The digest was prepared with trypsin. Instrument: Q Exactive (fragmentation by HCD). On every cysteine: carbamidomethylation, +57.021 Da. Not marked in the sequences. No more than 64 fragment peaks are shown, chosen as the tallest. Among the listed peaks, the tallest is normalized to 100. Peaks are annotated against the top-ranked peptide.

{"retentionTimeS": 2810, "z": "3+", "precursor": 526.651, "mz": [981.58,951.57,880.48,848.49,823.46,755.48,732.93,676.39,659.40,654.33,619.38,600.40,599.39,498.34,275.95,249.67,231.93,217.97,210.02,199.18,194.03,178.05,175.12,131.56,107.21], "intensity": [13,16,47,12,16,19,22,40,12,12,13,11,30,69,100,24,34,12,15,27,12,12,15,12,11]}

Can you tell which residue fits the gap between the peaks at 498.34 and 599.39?
That is a gap of 101.05, so it matches threonine (T) (residue mass 101.05).

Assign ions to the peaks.
175.12 [y1], 199.18 [a2], 249.67 [y4²⁺], 498.34 [y4], 599.39 [y5], 676.39 [y12²⁺], 732.93 [y13²⁺], 755.48 [y7], 823.46 [b7], 880.48 [b8], 981.58 [y9]

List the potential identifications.
1) LLDRVPEGVTPILR (99%)